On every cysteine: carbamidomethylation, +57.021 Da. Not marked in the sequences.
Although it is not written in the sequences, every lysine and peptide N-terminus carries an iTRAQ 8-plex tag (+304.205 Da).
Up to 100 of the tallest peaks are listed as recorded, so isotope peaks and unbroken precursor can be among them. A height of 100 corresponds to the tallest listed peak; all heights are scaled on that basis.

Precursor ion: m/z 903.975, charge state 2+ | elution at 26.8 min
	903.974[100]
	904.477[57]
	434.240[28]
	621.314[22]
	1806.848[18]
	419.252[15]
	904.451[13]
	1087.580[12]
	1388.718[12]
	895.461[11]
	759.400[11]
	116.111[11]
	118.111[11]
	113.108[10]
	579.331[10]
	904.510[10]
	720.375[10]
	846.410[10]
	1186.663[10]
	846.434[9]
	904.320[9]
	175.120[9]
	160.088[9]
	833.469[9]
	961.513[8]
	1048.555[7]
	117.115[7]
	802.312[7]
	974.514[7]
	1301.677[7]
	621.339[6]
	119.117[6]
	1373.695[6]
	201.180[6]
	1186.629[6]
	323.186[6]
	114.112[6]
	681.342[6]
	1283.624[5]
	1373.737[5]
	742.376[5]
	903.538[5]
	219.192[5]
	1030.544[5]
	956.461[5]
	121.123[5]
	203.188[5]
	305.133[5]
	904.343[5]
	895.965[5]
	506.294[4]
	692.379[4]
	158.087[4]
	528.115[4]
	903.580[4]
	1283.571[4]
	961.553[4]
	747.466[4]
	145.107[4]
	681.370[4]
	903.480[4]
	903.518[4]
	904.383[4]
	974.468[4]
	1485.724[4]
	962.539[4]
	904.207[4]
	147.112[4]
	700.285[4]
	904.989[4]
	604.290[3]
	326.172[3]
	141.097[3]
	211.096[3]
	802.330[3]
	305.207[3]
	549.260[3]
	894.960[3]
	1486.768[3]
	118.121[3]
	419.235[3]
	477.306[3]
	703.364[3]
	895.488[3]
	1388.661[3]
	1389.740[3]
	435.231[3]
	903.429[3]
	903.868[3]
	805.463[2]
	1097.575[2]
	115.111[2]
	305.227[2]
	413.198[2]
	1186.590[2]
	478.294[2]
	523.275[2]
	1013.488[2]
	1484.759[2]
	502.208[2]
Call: NSDVLQSPLDSTAR
Conf.: 99%
Molecular formula: C68[13C]7H127N22[15N]O28; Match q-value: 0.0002; Observed mass: 1805.935 Da
Peak labels: 113.108 = tag reporter | 114.112 = tag reporter | 115.111 = tag reporter | 116.111 = tag reporter | 117.115 = tag reporter | 118.111 = tag reporter | 118.121 = tag reporter | 119.117 = tag reporter | 121.123 = tag reporter | 175.120 = y1 | 326.172 = int(PLD) | 419.252 = b1 | 434.240 = y4 | 478.294 = a2 | 506.294 = b2 | 549.260 = y5 | 604.290 = b3-17 | 621.314 = b3 | 703.364 = b4-17 | 720.375 = b4 | 742.376 = y7-17 | 759.400 = y7 | 833.469 = b5 | 846.434 = y8 | 894.960 = precursor-18(2+) | 895.461 = precursor-17(2+) | 895.965 = precursor-17(2+) M+1 | 956.461 = y9-18 | 961.513 = b6 | 1030.544 = b7-18 | 1048.555 = b7 | 1087.580 = y10 | 1186.629 = y11 | 1301.677 = y12 | 1373.737 = b10 | 1388.718 = y13

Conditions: Sampled organism(s): Mus musculus. The digesting enzyme was trypsin. Run on TripleTOF 5600.